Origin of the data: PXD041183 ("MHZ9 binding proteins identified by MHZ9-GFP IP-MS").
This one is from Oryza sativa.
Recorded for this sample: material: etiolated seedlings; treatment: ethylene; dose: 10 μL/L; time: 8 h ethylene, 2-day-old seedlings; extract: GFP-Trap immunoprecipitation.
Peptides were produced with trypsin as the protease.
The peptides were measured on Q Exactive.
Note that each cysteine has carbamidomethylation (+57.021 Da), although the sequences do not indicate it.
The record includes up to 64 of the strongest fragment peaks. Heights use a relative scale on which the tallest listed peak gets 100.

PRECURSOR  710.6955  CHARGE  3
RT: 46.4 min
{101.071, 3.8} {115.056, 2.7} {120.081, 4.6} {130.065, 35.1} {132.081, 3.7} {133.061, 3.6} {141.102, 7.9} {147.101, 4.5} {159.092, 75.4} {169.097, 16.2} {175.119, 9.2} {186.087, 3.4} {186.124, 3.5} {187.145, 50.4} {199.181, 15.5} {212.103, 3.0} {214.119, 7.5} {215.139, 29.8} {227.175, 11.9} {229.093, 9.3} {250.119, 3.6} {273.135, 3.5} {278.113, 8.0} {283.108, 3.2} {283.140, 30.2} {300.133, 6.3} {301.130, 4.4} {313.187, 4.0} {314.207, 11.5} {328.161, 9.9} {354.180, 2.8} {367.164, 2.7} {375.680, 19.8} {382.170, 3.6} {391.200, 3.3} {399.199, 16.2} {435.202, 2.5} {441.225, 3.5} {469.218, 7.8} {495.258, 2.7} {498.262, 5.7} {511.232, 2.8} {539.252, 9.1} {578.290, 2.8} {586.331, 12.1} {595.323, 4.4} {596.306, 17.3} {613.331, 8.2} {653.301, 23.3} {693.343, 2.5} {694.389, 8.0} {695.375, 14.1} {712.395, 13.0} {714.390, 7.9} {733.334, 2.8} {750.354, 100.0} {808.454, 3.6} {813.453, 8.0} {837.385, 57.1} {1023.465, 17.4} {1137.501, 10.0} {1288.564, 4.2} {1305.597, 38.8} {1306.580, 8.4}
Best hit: TLVANNVIPANWSPNSNYR [99%]
Chemical formula: C94H144N28O29
Explained intensity: 81%
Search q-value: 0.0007
Order not shown by the fragments: T1-L2, A4-N6, P9-A10, S16-Y18
Annotated peaks:
{101.071, 3.8} [none] {115.056, 2.7} [none] {120.081, 4.6} [none] {130.065, 35.1} [none] {132.081, 3.7} [none] {133.061, 3.6} [none] {141.102, 7.9} [int PA-CO] {147.101, 4.5} [none] {159.092, 75.4} [Imm-W] {169.097, 16.2} [int PA] {175.119, 9.2} [y1+] {186.087, 3.4} [int AN] {186.124, 3.5} [int NV-CO] {187.145, 50.4} [a2+] {199.181, 15.5} [none] {212.103, 3.0} [int PN] {214.119, 7.5} [int NV] {215.139, 29.8} [b2+] {227.175, 11.9} [none] {229.093, 9.3} [int NN] {250.119, 3.6} [int NY-CO] {273.135, 3.5} [int NW-CO] {278.113, 8.0} [int NY] {283.108, 3.2} [none] {283.140, 30.2} [int PAN] {300.133, 6.3} [int ANN] {301.130, 4.4} [int NW] {313.187, 4.0} [none] {314.207, 11.5} [b3+] {328.161, 9.9} [int NNV] {354.180, 2.8} [none] {367.164, 2.7} [y6-NH3++] {375.680, 19.8} [y6++] {382.170, 3.6} [none] {391.200, 3.3} [none] {399.199, 16.2} [int VANN] {435.202, 2.5} [y3-NH3+] {441.225, 3.5} [none] {469.218, 7.8} [int PANW] {495.258, 2.7} [none] {498.262, 5.7} [none] {511.232, 2.8} [none] {539.252, 9.1} [y4+] {578.290, 2.8} [none] {586.331, 12.1} [none] {595.323, 4.4} [b6-H2O+] {596.306, 17.3} [b6-NH3+] {613.331, 8.2} [b6+] {653.301, 23.3} [y5+] {693.343, 2.5} [none] {694.389, 8.0} [b7-H2O+] {695.375, 14.1} [b7-NH3+] {712.395, 13.0} [b7+] {714.390, 7.9} [none] {733.334, 2.8} [y6-NH3+] {750.354, 100.0} [y6+] {808.454, 3.6} [b8-NH3+] {813.453, 8.0} [none] {837.385, 57.1} [y7+] {1023.465, 17.4} [y8+] {1137.501, 10.0} [y9+] {1288.564, 4.2} [y11-NH3+] {1305.597, 38.8} [y11+] {1306.580, 8.4} [none]